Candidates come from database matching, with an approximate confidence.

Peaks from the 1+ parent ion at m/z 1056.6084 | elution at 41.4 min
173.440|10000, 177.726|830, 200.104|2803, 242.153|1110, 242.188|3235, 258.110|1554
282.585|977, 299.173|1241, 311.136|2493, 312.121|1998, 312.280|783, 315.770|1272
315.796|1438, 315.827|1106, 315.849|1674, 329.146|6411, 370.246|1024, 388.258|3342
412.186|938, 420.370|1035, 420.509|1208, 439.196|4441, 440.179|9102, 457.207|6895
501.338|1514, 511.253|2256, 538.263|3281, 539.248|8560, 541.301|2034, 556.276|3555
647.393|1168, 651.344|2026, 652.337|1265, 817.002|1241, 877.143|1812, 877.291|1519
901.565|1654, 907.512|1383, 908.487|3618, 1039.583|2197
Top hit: QEAQVLKQL
Certainty: firm, 99%
Formula: C46H81N13O15 | Precursor mass error: +3.4 ppm | Explained intensity: 65% | Order not fixed by the main ion series: Q1-E2, K7-L9
Assignments: 388.258 -> y3; 501.338 -> y4; 258.110 -> b2; 329.146 -> b3; 457.207 -> b4; 556.276 -> b5; 242.153 -> y2-H2O; 370.246 -> y3-H2O; 439.196 -> b4-H2O; 440.179 -> b4-NH3; 538.263 -> b5-H2O; 539.248 -> b5-NH3; 651.344 -> b6-H2O; 652.337 -> b6-NH3; 907.512 -> b8-H2O; 908.487 -> b8-NH3; 1039.583 -> precursor-NH3; 200.104 -> internal-AQ; 242.188 -> internal-LK; 299.173 -> internal-AQV

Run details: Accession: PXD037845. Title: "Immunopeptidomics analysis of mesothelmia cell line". Organism(s): Homo sapiens. Enzyme: none (no digestion step). Spectra were acquired on Orbitrap Fusion.